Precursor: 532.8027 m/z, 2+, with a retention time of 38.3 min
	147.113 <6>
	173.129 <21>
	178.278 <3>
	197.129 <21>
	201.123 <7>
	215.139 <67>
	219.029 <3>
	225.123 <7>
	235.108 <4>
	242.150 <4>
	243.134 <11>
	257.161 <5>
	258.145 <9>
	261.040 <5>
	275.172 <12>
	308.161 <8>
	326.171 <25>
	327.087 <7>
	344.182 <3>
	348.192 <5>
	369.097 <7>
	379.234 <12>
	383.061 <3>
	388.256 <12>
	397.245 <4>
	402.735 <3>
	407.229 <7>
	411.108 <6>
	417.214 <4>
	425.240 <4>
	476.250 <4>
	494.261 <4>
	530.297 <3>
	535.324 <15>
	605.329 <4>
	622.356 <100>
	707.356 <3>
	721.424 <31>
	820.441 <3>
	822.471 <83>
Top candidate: EITVSFLQK
Conf.: 0.99
Molecular formula: C49H81N11O15 | Precursor error: -0.5 ppm | Share of listed intensity explained: 81% | Protein match: Hyaluronan mediated motility receptor (HMMR, O75330) | Neutral mass: 1063.591 Da | Residues whose order the peaks leave open: E1-I2
Ions assigned: y1 (147.113), TV-CO internal (173.129), TV internal (201.123), a2 (215.139), b2-H2O (225.123), SF internal (235.108), LQ internal (242.150), b2 (243.134), y2-H2O (257.161), y2-NH3 (258.145), y2 (275.172), b3-H2O (326.171), b3 (344.182), SFL internal (348.192), y3 (388.256), y7-H2O++ (402.735), b4-H2O (425.240), SFLQ internal (476.250), y4 (535.324), y5-NH3 (605.329), y5 (622.356), y6 (721.424), y7 (822.471)

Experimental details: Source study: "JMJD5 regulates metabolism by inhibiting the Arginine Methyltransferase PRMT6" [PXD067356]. Organisms in this study: Homo sapiens and Mus musculus. Sample conditions: genotype: JMJD5 catalytically dead mutant. Digested with trypsin. Instrument: Orbitrap Fusion Lumos, HCD.